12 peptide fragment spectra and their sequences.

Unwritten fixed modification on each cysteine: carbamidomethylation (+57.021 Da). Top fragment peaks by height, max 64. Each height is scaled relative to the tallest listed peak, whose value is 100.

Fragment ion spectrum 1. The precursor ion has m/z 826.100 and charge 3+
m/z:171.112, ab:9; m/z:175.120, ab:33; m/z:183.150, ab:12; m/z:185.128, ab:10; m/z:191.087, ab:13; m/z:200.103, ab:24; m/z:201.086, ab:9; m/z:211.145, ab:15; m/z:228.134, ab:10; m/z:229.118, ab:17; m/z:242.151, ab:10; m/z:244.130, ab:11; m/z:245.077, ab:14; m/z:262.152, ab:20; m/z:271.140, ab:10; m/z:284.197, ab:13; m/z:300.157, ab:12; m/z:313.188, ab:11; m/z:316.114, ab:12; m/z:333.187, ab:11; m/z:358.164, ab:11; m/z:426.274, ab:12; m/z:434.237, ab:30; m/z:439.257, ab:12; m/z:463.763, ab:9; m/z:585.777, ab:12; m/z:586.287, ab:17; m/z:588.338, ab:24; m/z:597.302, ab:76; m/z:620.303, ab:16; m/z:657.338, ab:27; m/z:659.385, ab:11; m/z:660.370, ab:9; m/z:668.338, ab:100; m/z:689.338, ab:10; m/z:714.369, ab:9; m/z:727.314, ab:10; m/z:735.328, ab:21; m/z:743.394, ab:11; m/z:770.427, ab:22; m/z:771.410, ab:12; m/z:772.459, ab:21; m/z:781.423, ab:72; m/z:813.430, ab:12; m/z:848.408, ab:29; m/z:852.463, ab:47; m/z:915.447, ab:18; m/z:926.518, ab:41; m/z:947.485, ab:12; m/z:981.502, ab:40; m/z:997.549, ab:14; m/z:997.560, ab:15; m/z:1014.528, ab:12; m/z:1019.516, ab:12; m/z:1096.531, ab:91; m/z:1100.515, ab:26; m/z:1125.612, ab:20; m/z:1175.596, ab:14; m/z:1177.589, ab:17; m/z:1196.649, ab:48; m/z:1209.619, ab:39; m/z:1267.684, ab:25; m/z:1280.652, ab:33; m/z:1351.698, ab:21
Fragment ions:
668.338	y_6
1096.531	y_10
597.302	y_5
781.423	y_7
1196.649	b_13
852.463	y_8
926.518	b_10
981.502	y_9
1209.619	y_11
1280.652	y_12
175.120	y_1
434.237	y_4
657.338	b_7
1267.684	b_14
200.103	internal AQ
770.427	b_8
1351.698	y_13
1125.612	b_12
262.152	y_2
229.118	internal LD
997.549	b_11
245.077	internal DE
284.197	b_3
316.114	internal DEA
300.157	internal ALD
426.274	b_5
333.187	y_3
313.188	internal GIAA
358.164	internal LDE
242.151	internal GIA
228.134	internal GVA
271.140	internal AQA
185.128	internal IA
171.112	b_2
201.086	internal EA
Best match: LGIAACAIGVAQAALDEALAYTASR
How sure: very high
Monoisotopic mass: 2475.2792 Da; Bonds covered: 20 of 24; Organism: Streptomyces rimosus

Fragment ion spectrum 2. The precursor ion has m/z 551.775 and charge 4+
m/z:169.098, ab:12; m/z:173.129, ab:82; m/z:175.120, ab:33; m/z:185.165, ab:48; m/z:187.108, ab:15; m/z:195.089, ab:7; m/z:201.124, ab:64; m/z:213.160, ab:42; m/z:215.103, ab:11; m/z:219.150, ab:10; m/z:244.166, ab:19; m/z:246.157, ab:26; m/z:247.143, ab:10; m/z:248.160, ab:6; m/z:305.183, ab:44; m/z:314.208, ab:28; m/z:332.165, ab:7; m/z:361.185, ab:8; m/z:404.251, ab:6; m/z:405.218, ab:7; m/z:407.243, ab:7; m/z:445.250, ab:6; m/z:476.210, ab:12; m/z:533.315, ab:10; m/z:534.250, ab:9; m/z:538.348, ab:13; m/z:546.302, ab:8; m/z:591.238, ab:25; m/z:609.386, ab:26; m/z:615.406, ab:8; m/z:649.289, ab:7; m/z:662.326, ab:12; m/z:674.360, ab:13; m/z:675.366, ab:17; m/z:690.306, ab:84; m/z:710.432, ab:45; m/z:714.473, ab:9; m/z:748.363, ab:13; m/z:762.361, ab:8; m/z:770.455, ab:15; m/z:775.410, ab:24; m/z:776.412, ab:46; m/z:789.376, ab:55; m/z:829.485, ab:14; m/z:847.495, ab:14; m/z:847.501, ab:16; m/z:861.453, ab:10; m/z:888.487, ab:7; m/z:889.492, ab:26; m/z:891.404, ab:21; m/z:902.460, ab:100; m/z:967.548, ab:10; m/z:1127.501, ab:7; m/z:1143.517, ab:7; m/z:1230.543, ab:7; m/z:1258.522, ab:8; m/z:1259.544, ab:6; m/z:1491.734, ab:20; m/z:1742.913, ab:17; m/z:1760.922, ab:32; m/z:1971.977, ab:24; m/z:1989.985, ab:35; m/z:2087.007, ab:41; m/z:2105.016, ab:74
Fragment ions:
2105.016	y_19
710.432	y_6
2087.007	y_19-18
1989.985	y_18
175.120	y_1
1760.922	y_16
609.386	y_5
1971.977	y_18-18
1491.734	y_14
1742.913	y_16-18
187.108	a_2
847.495	y_7
829.485	y_7-18
538.348	y_4
215.103	b_2
Best match: VDNDLRPGAACGMHTALIHR
How sure: high
Monoisotopic mass: 2203.0739 Da; Bonds covered: 9 of 19; Organism: Streptomyces rimosus

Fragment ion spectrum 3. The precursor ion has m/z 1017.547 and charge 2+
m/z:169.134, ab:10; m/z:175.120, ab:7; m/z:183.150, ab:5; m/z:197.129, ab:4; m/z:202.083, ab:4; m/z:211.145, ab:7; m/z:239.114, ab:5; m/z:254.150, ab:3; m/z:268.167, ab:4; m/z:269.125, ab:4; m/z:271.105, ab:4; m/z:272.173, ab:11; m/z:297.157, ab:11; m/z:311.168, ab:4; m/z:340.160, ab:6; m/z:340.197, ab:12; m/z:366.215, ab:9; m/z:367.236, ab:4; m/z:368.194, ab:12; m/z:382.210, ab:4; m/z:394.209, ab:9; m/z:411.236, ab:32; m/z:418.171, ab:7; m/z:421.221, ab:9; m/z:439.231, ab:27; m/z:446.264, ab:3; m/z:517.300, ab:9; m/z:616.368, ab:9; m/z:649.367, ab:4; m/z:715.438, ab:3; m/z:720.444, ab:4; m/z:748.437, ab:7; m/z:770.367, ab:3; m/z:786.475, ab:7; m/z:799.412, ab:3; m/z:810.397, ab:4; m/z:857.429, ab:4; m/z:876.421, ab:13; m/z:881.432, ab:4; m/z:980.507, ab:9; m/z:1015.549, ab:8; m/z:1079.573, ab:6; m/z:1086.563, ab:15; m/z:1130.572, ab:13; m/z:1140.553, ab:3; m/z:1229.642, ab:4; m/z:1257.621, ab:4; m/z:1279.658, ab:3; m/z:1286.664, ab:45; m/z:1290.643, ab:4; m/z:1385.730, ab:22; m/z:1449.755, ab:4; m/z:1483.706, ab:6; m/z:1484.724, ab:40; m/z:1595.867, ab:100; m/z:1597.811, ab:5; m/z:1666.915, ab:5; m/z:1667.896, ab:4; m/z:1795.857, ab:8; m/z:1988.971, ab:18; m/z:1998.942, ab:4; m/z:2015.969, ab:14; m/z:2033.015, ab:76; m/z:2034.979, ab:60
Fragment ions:
1595.867	y_16
1286.664	y_13
411.236	a_6
439.231	b_6
1385.730	y_14
1130.572	y_11
368.194	b_5
340.197	a_5
616.368	y_6
421.221	b_6-18
517.300	y_5
1015.549	y_10
786.475	y_8
748.437	b_9
1666.915	y_17
1229.642	y_12
649.367	b_8
269.125	b_4
720.444	a_9
367.236	internal PLVG
268.167	internal PVA
715.438	y_7
254.150	internal GPV
446.264	y_4
Best match: GGGPVAPLVGVDNDAVVAEAVK
How sure: very high
Monoisotopic mass: 2033.0793 Da; Bonds covered: 13 of 21; Organism: Streptomyces rimosus

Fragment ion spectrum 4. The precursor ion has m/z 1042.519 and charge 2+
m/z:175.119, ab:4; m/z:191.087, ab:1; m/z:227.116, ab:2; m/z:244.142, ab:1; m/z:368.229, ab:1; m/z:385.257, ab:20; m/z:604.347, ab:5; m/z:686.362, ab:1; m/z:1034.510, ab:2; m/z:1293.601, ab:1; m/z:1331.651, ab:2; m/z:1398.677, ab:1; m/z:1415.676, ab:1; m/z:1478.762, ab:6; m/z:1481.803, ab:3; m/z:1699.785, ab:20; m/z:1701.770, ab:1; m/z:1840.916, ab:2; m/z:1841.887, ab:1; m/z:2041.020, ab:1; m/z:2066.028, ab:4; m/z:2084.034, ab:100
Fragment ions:
2084.034	precursor
1699.785	b_14
385.257	y_3
175.119	y_1
1840.916	y_15
227.116	b_2-17
1415.676	y_11
686.362	y_5
368.229	y_3-17
244.142	b_2
1398.677	b_12
Best match: SRPTNLVNSWNEWDPLR
How sure: high
Monoisotopic mass: 2083.0235 Da; Bonds covered: 5 of 16; Organism: Streptomyces rimosus

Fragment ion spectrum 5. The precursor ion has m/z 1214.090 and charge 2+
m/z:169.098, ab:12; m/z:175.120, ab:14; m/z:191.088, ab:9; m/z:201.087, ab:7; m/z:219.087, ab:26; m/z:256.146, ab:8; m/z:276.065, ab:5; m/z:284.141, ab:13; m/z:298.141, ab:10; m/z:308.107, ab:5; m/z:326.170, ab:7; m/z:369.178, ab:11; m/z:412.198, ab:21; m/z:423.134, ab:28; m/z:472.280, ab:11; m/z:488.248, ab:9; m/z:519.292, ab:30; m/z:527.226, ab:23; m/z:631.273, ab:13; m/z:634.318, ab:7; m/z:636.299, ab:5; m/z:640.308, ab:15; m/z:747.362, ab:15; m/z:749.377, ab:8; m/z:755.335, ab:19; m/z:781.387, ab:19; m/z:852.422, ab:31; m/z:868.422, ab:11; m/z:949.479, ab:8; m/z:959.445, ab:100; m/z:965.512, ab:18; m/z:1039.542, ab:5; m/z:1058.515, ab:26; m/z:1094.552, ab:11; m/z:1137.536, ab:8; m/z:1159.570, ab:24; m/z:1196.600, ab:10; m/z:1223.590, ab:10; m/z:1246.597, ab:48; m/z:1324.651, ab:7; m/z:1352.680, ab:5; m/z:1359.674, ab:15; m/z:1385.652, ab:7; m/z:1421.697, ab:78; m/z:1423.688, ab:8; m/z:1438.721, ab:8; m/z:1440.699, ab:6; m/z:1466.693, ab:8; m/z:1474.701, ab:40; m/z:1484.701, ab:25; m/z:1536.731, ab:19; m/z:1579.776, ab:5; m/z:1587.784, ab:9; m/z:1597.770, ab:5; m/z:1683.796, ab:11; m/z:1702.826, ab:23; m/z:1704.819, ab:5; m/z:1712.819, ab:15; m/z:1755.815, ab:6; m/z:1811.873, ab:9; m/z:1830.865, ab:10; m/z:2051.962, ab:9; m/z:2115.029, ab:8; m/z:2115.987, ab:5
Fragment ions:
1421.697	y_14-18
747.362	y_15-17^2
1712.819	y_17
175.120	y_1
169.098	b_2
1196.600	y_11
1811.873	y_18
749.377	y_7
1579.776	y_16-18
1597.770	y_16
636.299	y_6
1352.680	y_13
Best match: APAGTAFVDSASGVYNAVISSSAER
How sure: high
Monoisotopic mass: 2426.1714 Da; Bonds covered: 9 of 24; Organism: Streptomyces rimosus

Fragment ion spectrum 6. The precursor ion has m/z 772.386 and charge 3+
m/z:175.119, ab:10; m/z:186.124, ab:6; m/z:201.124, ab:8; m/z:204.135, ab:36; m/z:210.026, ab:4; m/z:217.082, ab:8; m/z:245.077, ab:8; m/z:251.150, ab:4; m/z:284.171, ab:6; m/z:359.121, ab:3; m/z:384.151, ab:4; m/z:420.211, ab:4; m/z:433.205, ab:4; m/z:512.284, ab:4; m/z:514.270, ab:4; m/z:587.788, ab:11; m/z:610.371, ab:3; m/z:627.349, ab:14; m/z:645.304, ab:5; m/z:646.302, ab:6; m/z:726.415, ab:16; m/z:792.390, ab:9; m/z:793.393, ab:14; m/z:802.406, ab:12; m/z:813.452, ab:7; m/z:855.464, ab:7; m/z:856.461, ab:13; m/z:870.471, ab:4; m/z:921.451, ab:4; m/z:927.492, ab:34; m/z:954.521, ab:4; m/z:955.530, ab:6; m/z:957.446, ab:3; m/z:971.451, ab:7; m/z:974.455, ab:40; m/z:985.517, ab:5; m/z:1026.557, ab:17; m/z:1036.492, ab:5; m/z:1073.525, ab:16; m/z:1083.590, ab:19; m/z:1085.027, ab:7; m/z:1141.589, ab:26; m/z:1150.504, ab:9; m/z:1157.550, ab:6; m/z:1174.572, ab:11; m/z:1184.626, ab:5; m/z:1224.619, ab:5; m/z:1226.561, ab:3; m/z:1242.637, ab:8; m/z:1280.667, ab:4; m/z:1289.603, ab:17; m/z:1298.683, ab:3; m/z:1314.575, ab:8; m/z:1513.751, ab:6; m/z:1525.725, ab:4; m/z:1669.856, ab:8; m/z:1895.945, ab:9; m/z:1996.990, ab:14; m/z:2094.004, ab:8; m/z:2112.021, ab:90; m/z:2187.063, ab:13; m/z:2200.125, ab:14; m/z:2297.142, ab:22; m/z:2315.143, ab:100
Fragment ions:
2315.143	precursor
2112.021	b_20
974.455	y_9
204.135	y_2
927.492	b_9
1141.589	b_11
1026.557	b_10
1289.603	y_12
1073.525	y_10
726.415	b_6
1996.990	b_19
2200.125	y_21
627.349	b_5
802.406	y_7
1174.572	y_11
587.788	y_11^2
1895.945	b_18
1669.856	b_16
2094.004	b_20-18
217.082	internal DT
201.124	internal TV
1242.637	b_12
1085.027	b_21^2
813.452	b_7
1513.751	b_15
646.302	y_6
186.124	y_2-18
1157.550	y_11-17
645.304	y_12^2
1224.619	b_12-18
870.471	b_8
514.270	b_4
420.211	y_4
384.151	b_3-17
Best match: DRELIVSGGVDTVGDRPETDGK
How sure: very high
Monoisotopic mass: 2314.1401 Da; Bonds covered: 17 of 21; Organism: Streptomyces rimosus

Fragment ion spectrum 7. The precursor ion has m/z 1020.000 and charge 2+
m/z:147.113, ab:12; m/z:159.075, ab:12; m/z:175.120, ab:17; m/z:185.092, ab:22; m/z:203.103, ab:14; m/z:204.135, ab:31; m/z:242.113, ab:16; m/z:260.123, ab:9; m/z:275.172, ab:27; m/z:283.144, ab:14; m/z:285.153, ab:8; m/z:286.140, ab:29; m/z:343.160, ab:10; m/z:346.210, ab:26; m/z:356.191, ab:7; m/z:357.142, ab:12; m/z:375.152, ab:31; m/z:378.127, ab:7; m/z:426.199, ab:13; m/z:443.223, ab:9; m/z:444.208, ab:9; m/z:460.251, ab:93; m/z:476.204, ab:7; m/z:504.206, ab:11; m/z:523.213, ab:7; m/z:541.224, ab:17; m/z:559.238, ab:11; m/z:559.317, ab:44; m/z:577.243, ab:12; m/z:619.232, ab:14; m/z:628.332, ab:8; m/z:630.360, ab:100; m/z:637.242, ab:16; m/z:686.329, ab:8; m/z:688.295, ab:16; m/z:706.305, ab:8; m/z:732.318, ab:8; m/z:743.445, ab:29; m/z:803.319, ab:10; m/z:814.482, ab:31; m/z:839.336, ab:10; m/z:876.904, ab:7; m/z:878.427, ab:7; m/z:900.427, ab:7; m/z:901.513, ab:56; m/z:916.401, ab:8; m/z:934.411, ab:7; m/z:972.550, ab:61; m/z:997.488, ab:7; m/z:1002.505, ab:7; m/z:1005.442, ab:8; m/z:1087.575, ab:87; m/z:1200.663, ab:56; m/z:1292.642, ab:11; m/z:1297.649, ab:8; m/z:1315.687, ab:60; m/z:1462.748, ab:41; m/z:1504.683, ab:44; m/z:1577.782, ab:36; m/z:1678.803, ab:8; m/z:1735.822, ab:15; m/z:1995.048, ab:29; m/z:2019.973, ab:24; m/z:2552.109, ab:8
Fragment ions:
630.360	y_7
460.251	y_5
1087.575	y_12
972.550	y_11
1315.687	y_14
901.513	y_10
1200.663	y_13
559.317	y_6
1462.748	y_15
1577.782	y_16
375.152	internal TGTD
204.135	y_2
814.482	y_9
286.140	b_3-18
743.445	y_8
275.172	y_3
346.210	y_4
185.092	b_2-18
242.113	internal TTG-18
203.103	b_2
147.113	y_1
159.075	internal TG
577.243	b_6
559.238	b_6-18
343.160	b_4-18
839.336	b_8
444.208	b_5-18
260.123	internal TTG
443.223	y_5-17
706.305	b_7-18
378.127	internal DFD
356.191	internal AVNA
934.411	b_9-18
Best match: TTTGTDFDLDASAIAVNAAGK
How sure: very high
Monoisotopic mass: 2037.9855 Da; Bonds covered: 17 of 20; Organism: Streptomyces rimosus

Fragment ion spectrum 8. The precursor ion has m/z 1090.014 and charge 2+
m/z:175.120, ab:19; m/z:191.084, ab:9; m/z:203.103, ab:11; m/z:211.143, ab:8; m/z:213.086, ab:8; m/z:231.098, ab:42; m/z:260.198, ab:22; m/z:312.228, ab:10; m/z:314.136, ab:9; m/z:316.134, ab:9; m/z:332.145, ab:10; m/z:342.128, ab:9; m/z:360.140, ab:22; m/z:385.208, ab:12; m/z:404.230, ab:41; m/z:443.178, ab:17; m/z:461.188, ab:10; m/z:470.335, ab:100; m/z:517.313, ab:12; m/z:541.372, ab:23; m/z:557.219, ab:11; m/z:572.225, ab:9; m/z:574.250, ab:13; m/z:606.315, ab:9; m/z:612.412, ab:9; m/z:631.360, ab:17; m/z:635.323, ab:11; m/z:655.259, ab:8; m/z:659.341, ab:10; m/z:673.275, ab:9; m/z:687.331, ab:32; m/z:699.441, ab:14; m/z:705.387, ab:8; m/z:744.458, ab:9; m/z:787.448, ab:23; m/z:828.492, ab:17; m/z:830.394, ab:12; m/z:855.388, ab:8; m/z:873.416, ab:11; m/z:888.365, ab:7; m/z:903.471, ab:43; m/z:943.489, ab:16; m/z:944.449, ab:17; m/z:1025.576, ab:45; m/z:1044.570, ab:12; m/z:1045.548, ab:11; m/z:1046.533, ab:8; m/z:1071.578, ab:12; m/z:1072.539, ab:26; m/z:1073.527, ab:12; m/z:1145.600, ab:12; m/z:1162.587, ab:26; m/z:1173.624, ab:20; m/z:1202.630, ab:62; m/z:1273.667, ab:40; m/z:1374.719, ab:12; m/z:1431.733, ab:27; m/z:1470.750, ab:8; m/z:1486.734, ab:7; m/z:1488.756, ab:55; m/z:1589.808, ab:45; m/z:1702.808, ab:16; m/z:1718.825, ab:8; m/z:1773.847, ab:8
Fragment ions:
470.335	y_4
1202.630	y_12
1488.756	y_16
1589.808	y_17
231.098	b_2
1273.667	y_13
1431.733	y_15
541.372	y_5
360.140	internal ETE
260.198	y_2
443.178	b_4-18
828.492	y_8
699.441	y_7
1145.600	y_11
1374.719	y_14
1044.570	y_10
203.103	a_2
461.188	b_4
332.145	b_3
314.136	b_3-18
673.275	b_6-18
342.128	internal ETE-18
612.412	y_6
572.225	b_5-18
213.086	b_2-18
1470.750	y_16-18
211.143	internal PL
888.365	b_9-18
Best match: TETEETGGTAGTTDESAAPLLK
How sure: very high
Monoisotopic mass: 2178.0176 Da; Bonds covered: 17 of 21; Organism: Streptomyces rimosus

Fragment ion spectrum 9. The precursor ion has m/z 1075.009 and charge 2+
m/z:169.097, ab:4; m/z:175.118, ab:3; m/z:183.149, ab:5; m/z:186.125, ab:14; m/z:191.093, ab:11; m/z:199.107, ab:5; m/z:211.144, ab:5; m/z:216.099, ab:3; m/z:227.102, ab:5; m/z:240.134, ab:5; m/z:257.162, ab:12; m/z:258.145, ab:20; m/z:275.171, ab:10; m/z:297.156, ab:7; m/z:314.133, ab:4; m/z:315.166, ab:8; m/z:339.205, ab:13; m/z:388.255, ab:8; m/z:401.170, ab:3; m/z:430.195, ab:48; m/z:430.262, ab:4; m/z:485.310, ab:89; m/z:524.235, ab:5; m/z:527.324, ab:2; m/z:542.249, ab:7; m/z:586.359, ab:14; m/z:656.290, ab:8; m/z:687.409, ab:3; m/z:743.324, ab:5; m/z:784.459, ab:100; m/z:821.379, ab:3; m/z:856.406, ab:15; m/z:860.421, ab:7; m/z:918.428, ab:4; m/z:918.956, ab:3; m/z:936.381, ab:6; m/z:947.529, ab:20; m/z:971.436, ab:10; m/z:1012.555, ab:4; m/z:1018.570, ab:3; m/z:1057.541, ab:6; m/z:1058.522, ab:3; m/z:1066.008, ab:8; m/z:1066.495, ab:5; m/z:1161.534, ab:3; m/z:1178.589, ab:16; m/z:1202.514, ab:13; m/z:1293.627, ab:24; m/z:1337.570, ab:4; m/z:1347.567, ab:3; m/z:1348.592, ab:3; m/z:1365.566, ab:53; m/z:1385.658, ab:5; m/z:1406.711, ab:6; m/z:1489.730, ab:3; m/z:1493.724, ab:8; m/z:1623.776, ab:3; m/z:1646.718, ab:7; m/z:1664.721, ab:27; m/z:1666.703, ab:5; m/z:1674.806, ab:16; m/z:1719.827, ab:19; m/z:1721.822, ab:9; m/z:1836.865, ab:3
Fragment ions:
784.459	y_7
485.310	y_4
1365.566	b_12
430.195	b_4
1664.721	b_15
1293.627	y_11
947.529	y_8
258.145	y_2-17
1719.827	y_15
1178.589	y_10
856.406	b_8
186.125	b_2
586.359	y_5
339.205	internal PLQ
1202.514	b_11
257.162	y_2-18
971.436	b_9
275.171	y_2
1066.008	precursor-18^2
315.166	b_3
656.290	b_6
1493.724	y_13
388.255	y_3
1646.718	b_15-18
542.249	internal PESID
860.421	y_15^2
297.156	b_3-18
1406.711	y_12
183.149	internal PL-28
199.107	internal PT
1066.495	precursor-17^2
227.102	internal PE
743.324	b_7
211.144	internal PL
169.097	b_2-17
1337.570	a_12
1018.570	y_9
1347.567	b_12-18
687.409	y_6
Best match: GKEDPESIDCAYPTTPLQK
How sure: very high
Monoisotopic mass: 2148.0045 Da; Bonds covered: 15 of 18; Organism: Streptomyces rimosus

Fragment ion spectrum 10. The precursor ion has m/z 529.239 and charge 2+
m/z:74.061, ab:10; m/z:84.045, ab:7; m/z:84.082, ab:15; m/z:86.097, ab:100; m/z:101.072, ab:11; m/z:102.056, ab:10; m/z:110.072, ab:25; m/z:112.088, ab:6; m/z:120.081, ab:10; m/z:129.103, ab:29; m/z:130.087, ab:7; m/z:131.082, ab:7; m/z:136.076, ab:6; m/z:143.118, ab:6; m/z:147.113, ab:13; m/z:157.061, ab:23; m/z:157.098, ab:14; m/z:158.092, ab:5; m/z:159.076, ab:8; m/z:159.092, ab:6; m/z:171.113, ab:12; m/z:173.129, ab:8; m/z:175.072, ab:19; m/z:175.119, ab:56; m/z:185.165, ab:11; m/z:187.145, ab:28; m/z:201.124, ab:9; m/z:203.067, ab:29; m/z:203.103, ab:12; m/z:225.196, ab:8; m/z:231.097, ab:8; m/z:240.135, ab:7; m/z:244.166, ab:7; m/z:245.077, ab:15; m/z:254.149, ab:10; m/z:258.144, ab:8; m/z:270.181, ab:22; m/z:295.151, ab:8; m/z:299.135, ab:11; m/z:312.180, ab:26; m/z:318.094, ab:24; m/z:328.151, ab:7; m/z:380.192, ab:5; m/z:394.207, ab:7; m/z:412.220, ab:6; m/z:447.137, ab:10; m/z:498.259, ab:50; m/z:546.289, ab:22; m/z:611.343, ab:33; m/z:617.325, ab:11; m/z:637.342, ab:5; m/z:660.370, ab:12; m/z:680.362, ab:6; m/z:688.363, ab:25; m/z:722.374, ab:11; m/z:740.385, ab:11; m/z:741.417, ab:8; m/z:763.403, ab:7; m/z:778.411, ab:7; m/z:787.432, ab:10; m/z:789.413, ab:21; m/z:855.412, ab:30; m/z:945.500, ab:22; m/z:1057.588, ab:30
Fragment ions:
86.097	L/I immonium
175.119	y_1
498.259	y_3
611.343	y_4
855.412	y_6
203.067	b_2
312.180	y_2
110.072	H immonium
318.094	b_3
175.072	a_2
245.077	internal DE
722.374	y_5-18
740.385	y_5
102.056	E immonium
447.137	b_4
295.151	y_2-17
84.045	E-18 immonium
159.092	W immonium
112.088	R-17 immonium
158.092	y_1-17
Best match: SDDELWHR
How sure: very high
Monoisotopic mass: 1056.4625 Da; Bonds covered: 6 of 7; Organism: Streptomyces rimosus

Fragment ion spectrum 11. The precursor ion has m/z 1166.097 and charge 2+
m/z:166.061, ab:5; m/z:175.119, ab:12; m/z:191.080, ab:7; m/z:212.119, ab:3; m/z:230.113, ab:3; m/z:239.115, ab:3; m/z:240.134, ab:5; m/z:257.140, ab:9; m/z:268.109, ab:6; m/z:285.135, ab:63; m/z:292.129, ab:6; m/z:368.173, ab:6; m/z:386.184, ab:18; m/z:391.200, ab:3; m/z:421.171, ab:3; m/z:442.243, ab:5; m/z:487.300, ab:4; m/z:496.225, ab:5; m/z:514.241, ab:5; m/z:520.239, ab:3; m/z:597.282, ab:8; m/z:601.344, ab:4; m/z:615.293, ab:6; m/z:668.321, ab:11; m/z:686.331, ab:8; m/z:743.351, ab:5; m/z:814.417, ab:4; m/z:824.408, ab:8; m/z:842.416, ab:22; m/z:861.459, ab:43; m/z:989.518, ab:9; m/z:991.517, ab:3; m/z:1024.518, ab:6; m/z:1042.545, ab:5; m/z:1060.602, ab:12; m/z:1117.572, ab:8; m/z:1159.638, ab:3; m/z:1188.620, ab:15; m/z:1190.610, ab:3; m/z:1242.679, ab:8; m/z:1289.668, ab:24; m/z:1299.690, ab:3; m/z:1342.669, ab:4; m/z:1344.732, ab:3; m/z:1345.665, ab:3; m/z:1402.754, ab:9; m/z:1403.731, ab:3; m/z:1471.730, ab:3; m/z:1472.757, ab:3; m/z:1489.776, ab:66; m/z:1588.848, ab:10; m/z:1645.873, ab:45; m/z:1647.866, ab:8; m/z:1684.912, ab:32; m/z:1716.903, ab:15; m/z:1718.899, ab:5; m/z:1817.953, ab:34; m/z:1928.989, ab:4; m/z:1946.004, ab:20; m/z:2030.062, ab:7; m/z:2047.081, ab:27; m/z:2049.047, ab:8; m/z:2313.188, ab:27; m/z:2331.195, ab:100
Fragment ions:
2331.195	precursor
1489.776	y_13
285.135	b_2
1645.873	y_15
861.459	y_7
1817.953	y_17
2047.081	y_19
1289.668	y_11
842.416	b_8
1946.004	y_18
386.184	b_3
1716.903	y_16
1188.620	y_10
175.119	y_1
668.321	b_6-18
1588.848	y_14
257.140	a_2
989.518	y_8
1402.754	y_12
597.282	b_5-18
686.331	b_6
1117.572	y_9
824.408	b_8-18
2030.062	y_19-17
368.173	b_3-18
615.293	b_5
1024.518	b_10-18
1042.545	b_10
496.225	b_4-18
743.351	b_7
514.241	b_4
814.417	a_8
601.344	y_5
1928.989	y_18-17
1342.669	b_13
487.300	y_4
1472.757	y_13-17
230.113	internal TQ
239.115	internal HT
Best match: FHTQTAGVSLTAQQPYNNVVR
How sure: very high
Monoisotopic mass: 2330.1767 Da; Bonds covered: 16 of 20; Organism: Streptomyces rimosus

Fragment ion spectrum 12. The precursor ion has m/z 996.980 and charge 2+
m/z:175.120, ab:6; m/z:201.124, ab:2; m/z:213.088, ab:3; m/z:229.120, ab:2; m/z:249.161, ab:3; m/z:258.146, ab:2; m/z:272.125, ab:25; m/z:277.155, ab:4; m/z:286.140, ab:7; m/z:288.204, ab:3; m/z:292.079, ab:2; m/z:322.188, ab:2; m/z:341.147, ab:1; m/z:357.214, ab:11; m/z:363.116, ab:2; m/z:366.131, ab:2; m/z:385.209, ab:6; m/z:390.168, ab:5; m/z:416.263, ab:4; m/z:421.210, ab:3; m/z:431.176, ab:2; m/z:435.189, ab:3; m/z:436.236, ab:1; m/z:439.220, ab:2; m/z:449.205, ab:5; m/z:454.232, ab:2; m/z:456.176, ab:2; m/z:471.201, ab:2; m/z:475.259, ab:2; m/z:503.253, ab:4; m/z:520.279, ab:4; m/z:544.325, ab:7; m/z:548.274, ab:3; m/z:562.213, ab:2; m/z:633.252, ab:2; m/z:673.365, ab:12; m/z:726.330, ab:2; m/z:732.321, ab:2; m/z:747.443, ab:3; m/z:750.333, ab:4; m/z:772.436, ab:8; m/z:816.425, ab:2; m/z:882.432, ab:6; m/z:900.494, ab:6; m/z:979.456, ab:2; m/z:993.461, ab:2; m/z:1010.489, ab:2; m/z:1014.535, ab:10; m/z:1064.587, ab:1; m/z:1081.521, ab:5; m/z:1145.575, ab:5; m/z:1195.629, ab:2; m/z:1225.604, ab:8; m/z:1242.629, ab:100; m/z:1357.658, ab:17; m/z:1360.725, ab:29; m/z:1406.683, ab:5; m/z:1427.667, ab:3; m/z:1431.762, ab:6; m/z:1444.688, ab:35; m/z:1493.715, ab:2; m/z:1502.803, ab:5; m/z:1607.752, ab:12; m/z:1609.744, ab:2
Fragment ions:
1242.629	y_10
1444.688	y_12
272.125	b_3
1357.658	y_11
1607.752	y_13
673.365	y_5
357.214	a_4
1014.535	y_8
1225.604	y_10-17
772.436	y_6
544.325	y_4
286.140	internal GDL
175.120	y_1
900.494	y_7
385.209	b_4
449.205	internal GDLY
1145.575	y_9
520.279	a_5
750.333	b_7
277.155	internal LY
416.263	y_3
288.204	y_2
548.274	b_5
1427.667	y_12-17
213.088	internal DP
249.161	internal LY-28
201.124	internal DL-28
732.321	b_7-18
471.201	internal PMNQ
366.131	internal YSD
229.120	internal DL
Best match: VGDLYSDPMNQVEQQLR via the M+1 peak
How sure: high
Monoisotopic mass: 1990.9418 Da; Bonds covered: 14 of 16

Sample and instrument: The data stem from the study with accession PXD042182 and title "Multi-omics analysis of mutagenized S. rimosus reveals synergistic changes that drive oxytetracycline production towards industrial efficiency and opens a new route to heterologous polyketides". The sample was sourced from Streptomyces rimosus subsp. rimosus. Digest: trypsin. The spectra were recorded on Q Exactive HF. Charge deconvolution was applied to those fragments whose charge was readable.